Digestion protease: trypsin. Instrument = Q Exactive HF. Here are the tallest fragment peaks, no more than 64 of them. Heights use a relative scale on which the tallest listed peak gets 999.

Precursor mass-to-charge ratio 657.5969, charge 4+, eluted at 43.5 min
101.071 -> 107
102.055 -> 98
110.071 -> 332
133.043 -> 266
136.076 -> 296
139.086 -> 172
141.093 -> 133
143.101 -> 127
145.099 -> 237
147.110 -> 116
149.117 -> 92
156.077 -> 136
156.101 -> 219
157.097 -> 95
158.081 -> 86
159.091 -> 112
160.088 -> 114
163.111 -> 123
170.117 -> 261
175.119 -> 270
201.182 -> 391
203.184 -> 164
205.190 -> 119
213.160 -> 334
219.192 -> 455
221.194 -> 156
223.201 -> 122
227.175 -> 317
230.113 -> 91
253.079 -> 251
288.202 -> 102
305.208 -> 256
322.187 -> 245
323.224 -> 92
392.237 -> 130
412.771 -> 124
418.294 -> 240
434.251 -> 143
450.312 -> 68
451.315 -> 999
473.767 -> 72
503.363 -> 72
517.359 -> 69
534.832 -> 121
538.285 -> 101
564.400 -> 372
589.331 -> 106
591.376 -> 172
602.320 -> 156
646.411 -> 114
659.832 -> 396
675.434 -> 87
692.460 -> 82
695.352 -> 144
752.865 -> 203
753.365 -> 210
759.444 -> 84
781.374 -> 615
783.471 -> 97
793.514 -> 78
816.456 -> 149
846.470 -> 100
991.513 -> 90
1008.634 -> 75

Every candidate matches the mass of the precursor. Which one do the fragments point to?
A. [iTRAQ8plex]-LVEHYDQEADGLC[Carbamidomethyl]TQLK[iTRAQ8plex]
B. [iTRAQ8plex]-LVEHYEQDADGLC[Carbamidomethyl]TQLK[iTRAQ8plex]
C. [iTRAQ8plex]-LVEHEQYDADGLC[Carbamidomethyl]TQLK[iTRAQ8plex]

Choice B, [iTRAQ8plex]-LVEHYEQDADGLC[Carbamidomethyl]TQLK[iTRAQ8plex]. In terms of matched b and y ions, the counts are 14 for A, 16 for B and 14 for C.

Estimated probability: 99%
Assigned peaks: y1 +K[iTRAQ8plex] (451.315); y2 +L (564.400); y3 +Q (692.460); y4 +T (793.514); b1 +[iTRAQ8plex]-L (418.294); b2 +V (517.359); b3 +E (646.411); b4 +H (783.471); b4++ (392.237); b5++ +Y (473.767); b6++ +E (538.285); b7++ +Q (602.320); b8++ +D (659.832); b9++ +A (695.352); b10++ +D (752.865); b11++ +G (781.374); y3-NH3 (675.434); imm(Q) (101.071); imm(E) (102.055); imm(H) (110.071); imm(C(cam)) (133.043); imm(Y) (136.076); b10++ 13C (753.365)